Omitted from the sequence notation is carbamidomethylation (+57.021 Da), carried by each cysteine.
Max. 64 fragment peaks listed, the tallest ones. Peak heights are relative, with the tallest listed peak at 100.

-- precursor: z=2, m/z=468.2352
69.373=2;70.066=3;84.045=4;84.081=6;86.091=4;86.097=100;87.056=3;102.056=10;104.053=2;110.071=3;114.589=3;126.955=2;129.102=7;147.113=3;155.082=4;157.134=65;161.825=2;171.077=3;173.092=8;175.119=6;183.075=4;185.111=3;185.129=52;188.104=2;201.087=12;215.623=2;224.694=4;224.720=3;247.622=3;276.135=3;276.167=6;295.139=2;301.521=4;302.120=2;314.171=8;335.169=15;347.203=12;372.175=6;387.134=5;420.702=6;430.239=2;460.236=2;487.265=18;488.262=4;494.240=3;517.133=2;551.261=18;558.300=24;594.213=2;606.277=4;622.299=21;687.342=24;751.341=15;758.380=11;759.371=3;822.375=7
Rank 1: LAEAGM(ox)ATR
P(correct): 99%
Competing matches: none close
Formula: C37H66N12O14S; Error: +1.7 ppm; Intensity explained: 80%; Backbone bonds with an ion: 8 of 8; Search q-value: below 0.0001; Organism: Streptomyces peucetius; Stretches of unproven order: none
Fragment ions:
69.373=2 [none];70.066=3 [none];84.045=4 [immonium E-H2O];84.081=6 [none];86.091=4 [none];86.097=100 [immonium L/I];87.056=3 [none];102.056=10 [immonium E];104.053=2 [immonium M];110.071=3 [none];114.589=3 [none];126.955=2 [none];129.102=7 [none];147.113=3 [none];155.082=4 [internal AT-H2O];157.134=65 [a2+];161.825=2 [none];171.077=3 [none];173.092=8 [internal AT];175.119=6 [y1+];183.075=4 [internal AE-H2O];185.111=3 [none];185.129=52 [b2+];188.104=2 [none];201.087=12 [internal AE];215.623=2 [y4-CH4SO++];224.694=4 [none];224.720=3 [none];247.622=3 [y4++];276.135=3 [y5++];276.167=6 [y2+];295.139=2 [none];301.521=4 [none];302.120=2 [none];314.171=8 [b3+];335.169=15 [none];347.203=12 [y3+];372.175=6 [none];387.134=5 [none];420.702=6 [none];430.239=2 [y4-CH4SO+];460.236=2 [none];487.265=18 [y5-CH4SO+];488.262=4 [none];494.240=3 [y4+];517.133=2 [none];551.261=18 [y5+];558.300=24 [y6-CH4SO+];594.213=2 [none];606.277=4 [none];622.299=21 [y6+];687.342=24 [y7-CH4SO+];751.341=15 [y7+];758.380=11 [y8-CH4SO+];759.371=3 [none];822.375=7 [y8+]

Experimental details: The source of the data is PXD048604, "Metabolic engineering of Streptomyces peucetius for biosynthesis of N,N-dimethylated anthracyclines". Source species: Streptomyces peucetius subsp. caesius. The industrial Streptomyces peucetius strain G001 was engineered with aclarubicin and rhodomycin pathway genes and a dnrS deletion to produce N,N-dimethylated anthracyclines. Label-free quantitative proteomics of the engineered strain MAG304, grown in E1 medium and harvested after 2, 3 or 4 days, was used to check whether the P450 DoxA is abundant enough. For digestion, trypsin was used. The measurements used Q Exactive HF as the mass spectrometer and HCD for fragmentation.